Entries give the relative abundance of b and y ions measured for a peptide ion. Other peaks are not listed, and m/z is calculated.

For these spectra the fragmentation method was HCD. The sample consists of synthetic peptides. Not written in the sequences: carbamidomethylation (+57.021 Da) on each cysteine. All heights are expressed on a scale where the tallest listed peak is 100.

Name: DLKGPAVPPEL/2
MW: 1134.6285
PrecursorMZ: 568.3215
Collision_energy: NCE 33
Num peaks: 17
132.10 5 y1
229.12 1 b2
261.14 1 y2
341.20 1 b7^2+
357.21 4 b3
358.20 26 y3
389.73 2 b8^2+
414.23 2 b4
455.25 100 y4
502.77 1 b10^2+
554.32 1 y5
582.32 3 b6
681.39 29 b7
778.45 2 b8
779.43 1 y8
907.52 1 y9
1004.54 1 b10

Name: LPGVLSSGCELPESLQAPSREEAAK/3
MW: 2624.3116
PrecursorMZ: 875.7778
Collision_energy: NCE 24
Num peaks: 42
147.11 11 y1
211.14 13 b2
218.15 6 y2
268.17 13 b3
289.19 10 y3
367.23 73 b4
418.23 4 y4
444.23 8 y8^2+
479.75 5 y9^2+
480.32 39 b5
543.78 5 y10^2+
567.35 7 b6
600.32 2 y11^2+
643.84 11 y12^2+
654.38 6 b7
711.40 3 b8
756.89 35 y14^2+
790.41 1 y7
813.43 13 y15^2+
871.43 11 b9
877.95 8 y16^2+
887.46 24 y8
957.96 10 y17^2+
958.50 23 y9
986.48 35 y18^2+
1000.48 14 b10
1029.99 45 y19^2+
1073.51 100 y20^2+
1086.55 9 y10
1104.55 1 b21^2+
1113.56 23 b11
1130.05 99 y21^2+
1169.07 4 b22^2+
1179.58 6 y22^2+
1204.59 4 b23^2+
1208.09 32 y23^2+
1240.11 8 b24^2+
1256.62 4 y24^2+
1286.67 2 y12
1339.66 3 b13
1426.69 2 b14
1512.77 7 y14

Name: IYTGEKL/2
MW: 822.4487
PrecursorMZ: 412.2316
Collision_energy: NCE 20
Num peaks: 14
132.10 2 y1
260.20 4 y2
274.16 1 y5^2+
277.15 30 b2
346.68 4 b6^2+
355.69 2 y6^2+
378.20 3 b3
389.24 1 y3
435.22 1 b4
446.26 10 y4
547.31 100 y5
564.27 1 b5
692.36 11 b6
710.37 32 y6

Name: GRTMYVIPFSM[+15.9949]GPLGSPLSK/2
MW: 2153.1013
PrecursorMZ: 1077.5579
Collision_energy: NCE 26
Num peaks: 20
147.11 3 y1
234.14 4 y2
444.28 34 y4
446.22 2 b4
531.31 4 y5
588.34 14 y6
609.28 3 b5
708.35 10 b6
798.47 3 y8
821.43 100 b7
855.49 8 y9
904.45 3 b17^2+
960.99 4 b18^2+
1004.51 12 b19^2+
1065.56 10 b9
1089.56 8 y11
1152.59 4 b10
1299.62 3 b11
1333.68 49 y13
1710.83 7 b16

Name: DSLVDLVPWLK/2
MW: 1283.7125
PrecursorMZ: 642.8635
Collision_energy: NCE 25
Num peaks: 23
147.11 8 y1
203.07 15 b2
260.20 6 y2
316.15 87 b3
378.24 1 y6^2+
415.22 31 b4
435.76 1 y7^2+
446.28 4 y3
485.29 2 y8^2+
530.25 11 b5
541.83 5 y9^2+
543.33 100 y4
585.35 1 y10^2+
642.40 32 y5
643.33 17 b6
742.40 8 b7
755.48 17 y6
839.45 1 b8
870.51 87 y7
969.58 42 y8
1025.53 1 b9
1082.66 3 y9
1138.61 1 b10

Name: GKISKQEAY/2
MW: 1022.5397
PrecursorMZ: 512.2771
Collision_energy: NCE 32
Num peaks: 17
182.08 52 y1
186.12 100 b2
253.12 23 y2
299.21 32 b3
321.70 2 b6^2+
382.16 1 y3
419.72 1 y7^2+
421.74 24 b8^2+
483.77 9 y8^2+
510.22 10 y4
514.33 7 b5
638.31 19 y5
642.39 8 b6
725.35 67 y6
771.44 14 b7
838.43 64 y7
842.47 24 b8

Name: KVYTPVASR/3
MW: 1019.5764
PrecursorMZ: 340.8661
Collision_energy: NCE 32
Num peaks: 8
175.12 98 y1
262.15 17 y2
265.16 5 y5^2+
333.19 100 y3
391.23 7 b3
432.26 31 y4
492.28 25 b4
529.31 13 y5

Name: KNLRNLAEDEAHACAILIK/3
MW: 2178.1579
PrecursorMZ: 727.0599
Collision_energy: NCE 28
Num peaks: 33
147.11 53 y1
187.14 2 y3^2+
260.20 35 y2
373.28 12 y3
405.75 3 b7^2+
463.27 37 y8^2+
486.36 2 y4
498.79 22 y9^2+
527.79 11 b9^2+
557.40 4 y5
563.31 16 y10^2+
592.31 14 b10^2+
620.82 10 y11^2+
627.83 14 b11^2+
685.34 4 y12^2+
696.35 37 b12^2+
717.43 17 y6
731.87 24 b13^2+
788.47 38 y7
810.49 3 b7
811.89 17 b14^2+
847.41 70 b15^2+
903.95 100 b16^2+
912.48 3 y16^2+
925.53 19 y8
939.54 6 b8
960.49 97 b17^2+
996.57 4 y9
1017.03 25 b18^2+
1026.04 6 y18^2+
1054.56 20 b9
1183.61 9 b10
1254.64 12 b11

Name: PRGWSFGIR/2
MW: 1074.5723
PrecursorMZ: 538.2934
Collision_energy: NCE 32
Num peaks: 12
175.12 100 y1
254.16 39 b2
288.20 8 y2
311.18 4 b3
489.77 11 y8^2+
579.32 11 y5
584.29 5 b5
731.36 10 b6
765.40 9 y6
788.38 27 b7
822.43 59 y7
901.47 21 b8